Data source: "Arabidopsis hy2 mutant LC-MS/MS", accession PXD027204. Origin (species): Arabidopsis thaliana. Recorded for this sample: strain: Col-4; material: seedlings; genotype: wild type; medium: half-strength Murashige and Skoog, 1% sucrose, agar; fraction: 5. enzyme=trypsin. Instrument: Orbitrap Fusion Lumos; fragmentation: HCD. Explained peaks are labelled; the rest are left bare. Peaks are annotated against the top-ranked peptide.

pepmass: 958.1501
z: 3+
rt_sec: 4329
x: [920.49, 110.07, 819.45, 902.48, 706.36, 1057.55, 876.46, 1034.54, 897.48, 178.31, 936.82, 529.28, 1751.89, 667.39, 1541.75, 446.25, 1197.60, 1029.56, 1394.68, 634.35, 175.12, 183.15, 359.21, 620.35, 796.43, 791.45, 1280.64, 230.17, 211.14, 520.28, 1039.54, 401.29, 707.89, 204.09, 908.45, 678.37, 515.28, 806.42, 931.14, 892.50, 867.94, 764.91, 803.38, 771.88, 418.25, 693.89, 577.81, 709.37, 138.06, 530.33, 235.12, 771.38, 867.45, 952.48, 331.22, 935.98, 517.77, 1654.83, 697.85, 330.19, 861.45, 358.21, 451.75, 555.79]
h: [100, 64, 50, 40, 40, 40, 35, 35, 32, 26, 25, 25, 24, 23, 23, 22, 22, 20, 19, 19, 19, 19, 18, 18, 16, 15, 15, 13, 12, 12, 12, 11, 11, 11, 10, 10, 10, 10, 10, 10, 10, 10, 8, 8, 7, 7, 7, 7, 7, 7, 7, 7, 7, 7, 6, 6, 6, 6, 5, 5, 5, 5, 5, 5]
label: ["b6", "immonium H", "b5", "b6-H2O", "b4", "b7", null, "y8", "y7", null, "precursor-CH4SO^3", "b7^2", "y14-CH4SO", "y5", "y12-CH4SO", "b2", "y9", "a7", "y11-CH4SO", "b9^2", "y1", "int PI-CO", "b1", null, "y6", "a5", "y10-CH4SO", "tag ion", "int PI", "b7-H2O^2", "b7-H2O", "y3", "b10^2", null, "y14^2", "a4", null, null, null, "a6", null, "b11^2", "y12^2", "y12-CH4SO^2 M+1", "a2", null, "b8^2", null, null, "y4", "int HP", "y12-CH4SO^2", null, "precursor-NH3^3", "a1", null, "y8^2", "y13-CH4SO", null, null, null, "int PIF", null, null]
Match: [+229.1629]-ESPYLTHPIFNM[+15.9949]YHTEHELLR
Est. probability: 99%
Modified residues: a TMT 6/10/11-plex tag on the N-terminus and oxidation on M12 | Formula: C128[13C]4H195N32[15N]O37S | Theoretical neutral mass: 2871.4217 Da | Bond coverage: 18 of 20 | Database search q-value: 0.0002 | Neutral mass: 2871.428 Da | Residues the ladder does not order: P3-Y4